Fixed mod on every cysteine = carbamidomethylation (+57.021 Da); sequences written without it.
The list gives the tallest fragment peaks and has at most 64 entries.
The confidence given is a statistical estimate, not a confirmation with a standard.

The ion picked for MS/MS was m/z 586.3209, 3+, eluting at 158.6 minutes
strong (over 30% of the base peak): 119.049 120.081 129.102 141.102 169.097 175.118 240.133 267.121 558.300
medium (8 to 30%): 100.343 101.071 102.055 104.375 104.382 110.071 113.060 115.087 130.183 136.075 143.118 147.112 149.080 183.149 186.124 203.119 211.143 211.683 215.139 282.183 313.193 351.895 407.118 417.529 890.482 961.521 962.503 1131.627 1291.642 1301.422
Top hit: IPAALCGLAGFKPSAQR
Estimated probability: 0.99
PTMs: only the fixed ones
Formula: C78H129N23O21S
Calculated mass: 1755.9454 Da
Precursor mass error: -2.6 ppm
Intensity explained: 39%
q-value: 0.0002
From protein: Amidase (L490_2816, A0ABR4RC03)
Fragment assignments: Q immonium = 101.071, F immonium = 120.081, y1 = 175.118, a2 = 183.149, b2 = 211.143, internal-PAA = 240.133, b3 = 282.183, y5 = 558.300, y8 = 890.482, y9 = 961.521, y11 = 1131.627, y12 = 1291.642

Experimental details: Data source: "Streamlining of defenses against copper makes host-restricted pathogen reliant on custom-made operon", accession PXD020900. The analysed material came from Bordetella bronchiseptica. The sample: material: cells; medium: Stainer-Scholte medium. Protein cleavage by trypsin. The spectra were recorded on Q Exactive.